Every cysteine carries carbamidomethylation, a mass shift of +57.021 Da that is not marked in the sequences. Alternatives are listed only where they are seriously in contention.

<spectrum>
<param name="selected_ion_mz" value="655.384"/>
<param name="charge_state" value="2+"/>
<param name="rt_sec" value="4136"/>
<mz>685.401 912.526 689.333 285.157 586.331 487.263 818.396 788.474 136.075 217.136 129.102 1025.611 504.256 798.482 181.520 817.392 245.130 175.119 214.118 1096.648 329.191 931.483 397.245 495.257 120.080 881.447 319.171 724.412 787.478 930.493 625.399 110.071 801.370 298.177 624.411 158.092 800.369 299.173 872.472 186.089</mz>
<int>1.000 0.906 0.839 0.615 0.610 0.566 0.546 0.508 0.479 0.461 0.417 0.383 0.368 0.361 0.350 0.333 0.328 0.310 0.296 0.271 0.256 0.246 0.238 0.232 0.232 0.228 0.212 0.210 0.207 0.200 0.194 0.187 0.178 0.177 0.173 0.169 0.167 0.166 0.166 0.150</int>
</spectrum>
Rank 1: VNALNIVVGTPGR (near certain)
Intensity explained: 45% | Cleavages seen: 9 of 12 | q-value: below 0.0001 | Protein: ATP-dependent RNA helicase (TGME49_244000, S8GPL4) | Position in protein: 244-256 | Species: Toxoplasma gondii | Observed mass: 1308.753 Da | Residues the ladder does not order: V1-N2, G9-T10, P11-G12
Assignments: [(158.092, "y1-NH3+"), (175.119, "y1+"), (186.089, "internal-NA"), (214.118, "b2+"), (285.157, "b3+"), (299.173, "internal-NAL"), (329.191, "y3+"), (487.263, "y5+"), (495.257, "b5-NH3+"), (586.331, "y6+"), (685.401, "y7+"), (798.482, "y8+"), (912.526, "y9+"), (1025.611, "y10+"), (1096.648, "y11+")]
Probably mixed in: KVPTVVYPFLQGQGQGSR, 3+, precursor 654.36. Ions: y3+ 319.171, y5+ 504.256, b6+ 624.411, y7+ 689.333, y8+ 817.392

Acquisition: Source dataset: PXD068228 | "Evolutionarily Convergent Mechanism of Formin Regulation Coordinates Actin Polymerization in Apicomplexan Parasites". Taxonomy: Toxoplasma gondii ME49. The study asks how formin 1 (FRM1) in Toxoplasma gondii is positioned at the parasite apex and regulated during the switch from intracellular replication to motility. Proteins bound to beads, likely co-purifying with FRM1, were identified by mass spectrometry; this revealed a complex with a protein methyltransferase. Sample conditions: strain: ME49; extract: in-gel tryptic digest. Proteins were subjected to digestion with trypsin. Data acquired on Orbitrap Eclipse.